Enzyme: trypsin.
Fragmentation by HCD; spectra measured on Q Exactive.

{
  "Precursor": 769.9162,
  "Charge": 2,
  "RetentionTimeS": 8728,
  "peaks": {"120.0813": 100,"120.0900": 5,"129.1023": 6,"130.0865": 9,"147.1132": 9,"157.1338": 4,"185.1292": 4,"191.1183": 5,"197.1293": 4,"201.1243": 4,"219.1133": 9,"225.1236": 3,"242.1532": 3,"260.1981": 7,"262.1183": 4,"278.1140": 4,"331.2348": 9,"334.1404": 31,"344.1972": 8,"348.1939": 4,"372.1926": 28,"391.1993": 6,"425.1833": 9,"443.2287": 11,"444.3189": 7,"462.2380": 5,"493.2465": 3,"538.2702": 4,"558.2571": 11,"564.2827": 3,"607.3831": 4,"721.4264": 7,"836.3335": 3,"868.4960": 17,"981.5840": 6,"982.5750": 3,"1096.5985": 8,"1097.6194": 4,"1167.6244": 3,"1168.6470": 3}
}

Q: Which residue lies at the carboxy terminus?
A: Lysine, K.

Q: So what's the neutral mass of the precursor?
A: A neutral mass of 1537.818 Da follows from (m/z − 1.00728) × 2.

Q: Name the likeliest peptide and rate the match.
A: [-17.0265]-QLFADIFNYLAIK (prob. 0.99)

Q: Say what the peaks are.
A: 120.0813: Imm-F; 334.1404: int. FAD; 372.1926: b3; 868.4960: y7; 443.2287: b4; 558.2571: b5; 147.1132: y1; 219.1133: int. FA; 425.1833: int. FNY; 130.0865: y1-NH3; 331.2348: y3; 1096.5985: y9; 344.1972: a3; 721.4264: y6; 444.3189: y4; 260.1981: y2; 391.1993: int. NYL; 129.1023: y1-H2O; 981.5840: y8; 191.1183: int. FA-CO; 462.2380: int. NYLA; 157.1338: int. LA-CO; 607.3831: y5; 262.1183: int. FN; 185.1292: int. LA; 278.1140: int. NY; 197.1293: a2; 348.1939: int. YLA; 538.2702: int. IFNY; 225.1236: b2

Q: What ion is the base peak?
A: The peak at m/z 120.0813 is Imm-F: the immonium ion of phenylalanine.

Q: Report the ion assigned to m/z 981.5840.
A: m/z 981.5840 is due to y8, that is, the last 8 residues (IFNYLAIK), charge 1+.

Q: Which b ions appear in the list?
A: b2, b3, b4 and b5.